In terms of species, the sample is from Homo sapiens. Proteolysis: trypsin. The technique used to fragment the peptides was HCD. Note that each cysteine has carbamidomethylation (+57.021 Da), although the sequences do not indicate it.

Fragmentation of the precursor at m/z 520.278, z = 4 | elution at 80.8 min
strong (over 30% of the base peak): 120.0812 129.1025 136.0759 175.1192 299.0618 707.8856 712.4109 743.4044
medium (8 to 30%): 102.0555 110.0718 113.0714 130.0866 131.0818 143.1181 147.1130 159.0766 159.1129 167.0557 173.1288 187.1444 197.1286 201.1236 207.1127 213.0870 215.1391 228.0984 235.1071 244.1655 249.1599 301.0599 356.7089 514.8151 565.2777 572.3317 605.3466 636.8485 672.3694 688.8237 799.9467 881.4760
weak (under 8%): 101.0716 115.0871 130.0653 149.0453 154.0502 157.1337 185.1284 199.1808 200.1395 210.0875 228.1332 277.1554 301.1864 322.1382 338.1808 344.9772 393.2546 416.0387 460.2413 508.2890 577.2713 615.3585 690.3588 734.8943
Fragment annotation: immonium E 102.0555 | a2 131.0818 | immonium Y 136.0759 | int. LA-CO 157.1337 | b2 159.0766 | y1 175.1192 | int. LA 185.1284 | int. AY-CO 207.1127 | b3-H2O 228.0984 | int. AY 235.1071 | int. YL-CO 249.1599 | int. YL 277.1554 | int. SAY 322.1382 | y6²⁺ 393.2546 | y8²⁺ 514.8151 | y9²⁺ 572.3317 | y10²⁺ 636.8485 | y11²⁺ 672.3694 | y12²⁺ 707.8856 | y13-NH3²⁺ 734.8943 | y13²⁺ 743.4044 | y14²⁺ 799.9467 | y15²⁺ 881.4760
Possible sequences:
1. ASSAYLAAAEDKDRLELVR | 0.99
PTMs: none; Matched intensity: 49%; Cleavages seen: 11 of 18; Organism: Homo sapiens; Order not fixed by the main ion series: A1-S2, S3-A4, K12-D13, R14-V18